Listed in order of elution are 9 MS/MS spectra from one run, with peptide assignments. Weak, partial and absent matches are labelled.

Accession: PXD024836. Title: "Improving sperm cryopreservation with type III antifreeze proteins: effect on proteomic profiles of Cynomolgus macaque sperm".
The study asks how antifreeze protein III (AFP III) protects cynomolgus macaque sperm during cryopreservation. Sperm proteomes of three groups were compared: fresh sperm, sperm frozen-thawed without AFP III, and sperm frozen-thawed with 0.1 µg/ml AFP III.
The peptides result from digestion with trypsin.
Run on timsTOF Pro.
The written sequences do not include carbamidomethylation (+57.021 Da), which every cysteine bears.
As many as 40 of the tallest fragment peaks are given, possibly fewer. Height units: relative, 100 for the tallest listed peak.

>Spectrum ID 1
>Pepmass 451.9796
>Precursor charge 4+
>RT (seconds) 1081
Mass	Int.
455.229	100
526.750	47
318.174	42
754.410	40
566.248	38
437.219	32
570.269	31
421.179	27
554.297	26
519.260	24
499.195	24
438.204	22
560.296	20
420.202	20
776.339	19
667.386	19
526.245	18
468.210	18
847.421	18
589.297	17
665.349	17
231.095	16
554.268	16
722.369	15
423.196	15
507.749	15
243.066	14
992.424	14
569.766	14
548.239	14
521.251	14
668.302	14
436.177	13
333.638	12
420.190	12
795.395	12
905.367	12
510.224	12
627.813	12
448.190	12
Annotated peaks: {"y3": 318.174, "internal GHLD": 423.196, "y4-H2O": 437.219, "y4-NH3": 438.204, "y4": 455.229, "b4-NH3": 499.195, "b9 2+": 526.245, "y5": 554.297, "y10 2+": 560.296, "b10 2+": 569.766, "y6": 667.386, "y7": 754.410}
Putative IDs:
1) KEEELGHLDSLVHGNK: probable, 90%
PTMs: none | Cleavages seen: 6 of 15

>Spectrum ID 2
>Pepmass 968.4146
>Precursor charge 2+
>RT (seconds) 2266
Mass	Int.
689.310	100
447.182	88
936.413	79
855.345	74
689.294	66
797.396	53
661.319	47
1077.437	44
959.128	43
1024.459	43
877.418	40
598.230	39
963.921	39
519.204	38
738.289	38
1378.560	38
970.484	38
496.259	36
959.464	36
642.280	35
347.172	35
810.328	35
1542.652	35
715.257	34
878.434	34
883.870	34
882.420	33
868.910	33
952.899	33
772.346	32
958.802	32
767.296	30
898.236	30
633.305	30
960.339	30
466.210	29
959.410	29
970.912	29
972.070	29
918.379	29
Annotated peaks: {"a6": 661.319, "b6": 689.310, "b7-H2O": 772.346, "y14-NH3 2+": 810.328, "precursor-H2O 2+": 959.410, "b9": 1024.459, "b14": 1542.652}
Putative IDs:
1) LGEM(+15.99)IETAYGENFACSK: possible, 60%

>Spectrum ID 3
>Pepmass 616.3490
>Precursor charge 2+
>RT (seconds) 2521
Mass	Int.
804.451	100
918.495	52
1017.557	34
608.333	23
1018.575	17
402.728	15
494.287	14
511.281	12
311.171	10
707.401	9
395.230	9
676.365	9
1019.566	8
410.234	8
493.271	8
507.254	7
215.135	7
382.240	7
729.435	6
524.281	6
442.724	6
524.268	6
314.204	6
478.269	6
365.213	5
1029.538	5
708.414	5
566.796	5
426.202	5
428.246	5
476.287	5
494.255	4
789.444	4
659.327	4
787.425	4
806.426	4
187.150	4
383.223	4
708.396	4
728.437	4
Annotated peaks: {"b2": 215.135, "internal VNP": 311.171, "b3": 314.204, "y3": 395.230, "y7 2+": 402.728, "b4-H2O": 410.234, "b4": 428.246, "y4-H2O": 476.287, "y4": 494.287, "internal PVNVT": 511.281, "y5": 608.333, "y6": 707.401, "y7-NH3": 787.425, "y7": 804.451, "y8": 918.495, "y9": 1017.557}
Putative IDs:
1) TLVNPVNVTFK: confident, 99%
PTMs: none | Cleavages seen: 7 of 10

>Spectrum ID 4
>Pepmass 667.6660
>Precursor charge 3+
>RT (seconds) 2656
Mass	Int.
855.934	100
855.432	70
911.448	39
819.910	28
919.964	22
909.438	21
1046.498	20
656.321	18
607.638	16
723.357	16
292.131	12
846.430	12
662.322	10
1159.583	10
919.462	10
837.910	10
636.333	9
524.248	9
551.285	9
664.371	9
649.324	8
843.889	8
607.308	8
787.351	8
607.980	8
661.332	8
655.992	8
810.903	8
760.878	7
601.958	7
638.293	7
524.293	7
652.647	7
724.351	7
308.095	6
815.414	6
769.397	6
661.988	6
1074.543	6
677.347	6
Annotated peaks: {"b2": 292.131, "y5": 636.333, "precursor-NH3 3+": 661.988, "precursor-NH3 3+ iso1": 662.322, "y6": 723.357, "y12-NH3 2+": 760.878, "y12 2+": 769.397, "y13-H2O 2+": 810.903, "y13 2+": 819.910, "y14-H2O 2+": 846.430, "y14 2+": 855.432, "y14 2+ iso1": 855.934, "y7": 909.438, "y15 2+": 919.462, "y8": 1046.498, "b9-H2O": 1074.543, "y9": 1159.583}
Putative IDs:
1) YQATQLHLHWSNFLDK: confident, 99%
PTMs: none | Cleavages seen: 9 of 15

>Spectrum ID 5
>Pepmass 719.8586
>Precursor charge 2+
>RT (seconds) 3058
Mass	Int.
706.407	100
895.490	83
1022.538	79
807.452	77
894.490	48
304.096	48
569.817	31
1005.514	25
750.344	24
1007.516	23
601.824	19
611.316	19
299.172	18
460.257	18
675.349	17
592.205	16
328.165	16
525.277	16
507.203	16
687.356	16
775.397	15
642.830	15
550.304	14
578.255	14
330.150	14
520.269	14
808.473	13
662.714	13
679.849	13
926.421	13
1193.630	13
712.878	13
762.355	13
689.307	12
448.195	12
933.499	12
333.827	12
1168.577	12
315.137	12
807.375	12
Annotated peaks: {"b3": 304.096, "y6": 706.407, "y7": 807.452, "y8": 894.490, "y9-NH3": 1005.514, "y9": 1022.538}
Putative IDs:
1) DMGLQSTPFTLTK: probable, 90%
PTMs: none | Cleavages seen: 5 of 12

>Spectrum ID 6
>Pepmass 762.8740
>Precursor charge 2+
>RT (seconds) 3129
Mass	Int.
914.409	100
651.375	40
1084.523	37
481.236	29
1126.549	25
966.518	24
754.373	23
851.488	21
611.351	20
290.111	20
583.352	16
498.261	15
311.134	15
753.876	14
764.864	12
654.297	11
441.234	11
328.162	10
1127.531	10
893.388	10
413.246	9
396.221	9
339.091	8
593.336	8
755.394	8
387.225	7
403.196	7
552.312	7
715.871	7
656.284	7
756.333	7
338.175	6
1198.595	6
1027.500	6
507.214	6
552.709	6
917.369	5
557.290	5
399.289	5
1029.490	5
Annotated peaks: {"b4-NH3": 311.134, "b4": 328.162, "b6-NH3": 481.236, "b6": 498.261, "a7": 583.352, "b7-H2O": 593.336, "b7": 611.351, "y5": 654.297, "precursor-H2O 2+": 753.876, "precursor-NH3 2+": 754.373, "y7": 914.409, "y8": 1027.500, "y9": 1084.523}
Putative IDs:
1) QGAAIGIPYFTACR: likely, 75%
2) QGAALGIPYFTACR: unlikely, 15%
The I/L forms fit the peaks equally well.

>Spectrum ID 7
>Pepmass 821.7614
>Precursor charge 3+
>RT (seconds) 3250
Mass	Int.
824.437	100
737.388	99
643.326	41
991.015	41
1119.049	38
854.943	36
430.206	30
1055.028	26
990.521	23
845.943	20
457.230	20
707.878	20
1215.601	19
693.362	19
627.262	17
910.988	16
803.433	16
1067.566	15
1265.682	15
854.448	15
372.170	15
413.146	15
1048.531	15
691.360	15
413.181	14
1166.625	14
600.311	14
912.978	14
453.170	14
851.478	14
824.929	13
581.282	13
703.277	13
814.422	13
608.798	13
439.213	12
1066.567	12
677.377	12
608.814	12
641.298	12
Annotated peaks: {"internal IDEV": 457.230, "b6": 643.326, "y6": 737.388, "y15-NH3 2+": 845.943, "y15 2+": 854.448, "y16 2+": 910.988, "y9-NH3": 1048.531, "y20 2+": 1119.049, "y10": 1166.625, "y11": 1265.682}
Putative IDs:
1) LIEESAIDEVVVTNTIPHEVQK: probable, 90%
PTMs: none | Cleavages seen: 6 of 21

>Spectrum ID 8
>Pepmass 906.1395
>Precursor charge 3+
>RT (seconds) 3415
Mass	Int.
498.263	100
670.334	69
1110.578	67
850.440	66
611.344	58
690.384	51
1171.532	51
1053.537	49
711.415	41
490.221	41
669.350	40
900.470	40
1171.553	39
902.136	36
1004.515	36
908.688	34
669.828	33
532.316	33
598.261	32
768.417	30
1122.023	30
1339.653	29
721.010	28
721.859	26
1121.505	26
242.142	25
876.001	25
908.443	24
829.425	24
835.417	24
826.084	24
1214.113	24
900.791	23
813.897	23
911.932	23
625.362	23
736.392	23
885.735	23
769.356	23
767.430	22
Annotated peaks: {"b5": 498.263, "b6": 611.344, "y11 2+": 669.828, "y6": 736.392, "b8": 767.430, "y7": 850.440, "precursor-NH3 3+": 900.470, "y19 2+": 1053.537}
Putative IDs:
1) GAIQQIVGKPVGETPDYINFNNITK: probable, 90%
PTMs: none | Cleavages seen: 6 of 24

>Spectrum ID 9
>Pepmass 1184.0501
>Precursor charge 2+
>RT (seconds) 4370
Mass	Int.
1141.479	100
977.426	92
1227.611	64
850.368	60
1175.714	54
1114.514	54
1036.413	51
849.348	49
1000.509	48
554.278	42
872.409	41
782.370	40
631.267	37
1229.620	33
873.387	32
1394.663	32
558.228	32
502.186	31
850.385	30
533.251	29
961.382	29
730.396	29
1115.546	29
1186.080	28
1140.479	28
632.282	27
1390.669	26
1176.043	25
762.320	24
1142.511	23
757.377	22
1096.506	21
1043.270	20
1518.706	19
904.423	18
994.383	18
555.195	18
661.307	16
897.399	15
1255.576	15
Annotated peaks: {"y4": 533.251, "b5": 631.267, "y5": 661.307, "b7": 873.387, "y8": 977.426, "b9-H2O": 1096.506, "b9": 1114.514, "y9": 1140.479, "b10": 1227.611, "b11": 1390.669, "b12": 1518.706}
Putative IDs:
1) LEDLCELQLLYQGMQEEQK: probable, 90%
PTMs: only the fixed ones | Cleavages seen: 8 of 18